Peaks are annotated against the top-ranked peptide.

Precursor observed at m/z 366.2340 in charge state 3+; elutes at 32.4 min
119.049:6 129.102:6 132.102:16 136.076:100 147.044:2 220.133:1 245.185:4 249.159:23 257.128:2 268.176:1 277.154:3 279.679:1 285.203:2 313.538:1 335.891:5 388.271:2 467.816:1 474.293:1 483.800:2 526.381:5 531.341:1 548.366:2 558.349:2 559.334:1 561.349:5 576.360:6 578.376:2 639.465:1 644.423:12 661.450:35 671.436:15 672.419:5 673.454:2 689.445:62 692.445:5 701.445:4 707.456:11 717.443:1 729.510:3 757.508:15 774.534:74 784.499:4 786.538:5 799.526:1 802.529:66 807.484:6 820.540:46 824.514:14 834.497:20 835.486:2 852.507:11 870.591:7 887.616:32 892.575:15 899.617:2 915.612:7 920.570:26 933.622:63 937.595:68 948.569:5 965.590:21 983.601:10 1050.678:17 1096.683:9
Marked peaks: y1 +L = 132.102; y2 +L = 245.185; y5 +RKY = 692.445; y6 +K = 820.540; y7 +L = 933.622; b2 +YL = 277.154; b4 +KR = 561.349; b5 +K = 689.445; b6 +Y = 852.507; b7 +L = 965.590; b5-H2O = 671.436; b5-NH3 = 672.419; b6-H2O = 834.497; b6-NH3 = 835.486; b7-NH3 = 948.569; b7-H2O 2+ = 474.293; a2 = 249.159; a5 = 661.450; a6 = 824.514; a7 = 937.595; prec = 1096.683; int KR = 285.203; int LKRK = 526.381; int KRKY = 576.360; imm(Y) = 136.076
Proposed peptide: YLKRKYLL (95%)
Elemental formula: C54H89N13O11; Calculated monoisotopic mass: 1095.6805 Da; Protein match: AFG2-interacting ribosome maturation factor (AIRIM, Q9NX04); Neutral mass: 1095.680 Da; Order not fixed by the main ion series: none

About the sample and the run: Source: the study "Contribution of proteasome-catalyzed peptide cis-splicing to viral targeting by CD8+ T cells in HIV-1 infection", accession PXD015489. Derived from Homo sapiens. Recorded for this sample: strain: C8166; material: T cell line cells; treatment: HIV-1 IIIB infection; extract: HLA class I-bound peptides (W6/32 immunoprecipitation). Enzyme: none (no digestion step). The instrument was Orbitrap Fusion Lumos.